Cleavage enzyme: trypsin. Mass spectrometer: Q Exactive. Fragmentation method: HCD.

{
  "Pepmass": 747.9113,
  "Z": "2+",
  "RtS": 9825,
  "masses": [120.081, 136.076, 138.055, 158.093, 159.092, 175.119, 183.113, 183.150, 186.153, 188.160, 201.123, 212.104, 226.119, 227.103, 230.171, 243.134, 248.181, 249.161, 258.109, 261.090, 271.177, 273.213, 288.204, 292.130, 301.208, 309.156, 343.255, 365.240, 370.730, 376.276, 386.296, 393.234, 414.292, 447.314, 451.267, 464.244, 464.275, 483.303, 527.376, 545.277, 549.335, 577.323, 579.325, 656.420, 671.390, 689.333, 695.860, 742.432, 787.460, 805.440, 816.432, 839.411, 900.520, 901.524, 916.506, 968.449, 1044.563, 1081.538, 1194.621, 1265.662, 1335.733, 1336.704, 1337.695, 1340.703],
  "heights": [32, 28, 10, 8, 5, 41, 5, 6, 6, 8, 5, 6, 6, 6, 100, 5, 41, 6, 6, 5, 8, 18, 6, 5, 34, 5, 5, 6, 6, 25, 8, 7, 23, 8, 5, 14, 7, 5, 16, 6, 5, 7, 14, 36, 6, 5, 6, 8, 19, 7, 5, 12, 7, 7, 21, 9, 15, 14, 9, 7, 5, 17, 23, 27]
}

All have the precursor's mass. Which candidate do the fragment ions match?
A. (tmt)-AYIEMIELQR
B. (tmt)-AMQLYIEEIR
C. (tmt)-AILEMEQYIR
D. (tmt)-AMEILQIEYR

Answer: C
A count of matched b and y ions gives 4 for A, 4 for B, 15 for C and 4 for D.

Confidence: 0.99
Matched peaks: 136.076 immonium Y, 158.093 y_1-NH3, 175.119 y_1, 230.171 whole tag, 243.134 int(LE), 258.109 int(EQ), 261.090 int(EM), 271.177 y_2-NH3, 273.213 a_1, 288.204 y_2, 292.130 int(QY), 301.208 b_1, 386.296 a_2, 414.292 b_2, 451.267 y_3, 527.376 b_3, 579.325 y_4, 656.420 b_4, 787.460 b_5, 839.411 y_6, 916.506 b_6, 968.449 y_7, 1044.563 b_7, 1081.538 y_8, 1194.621 y_9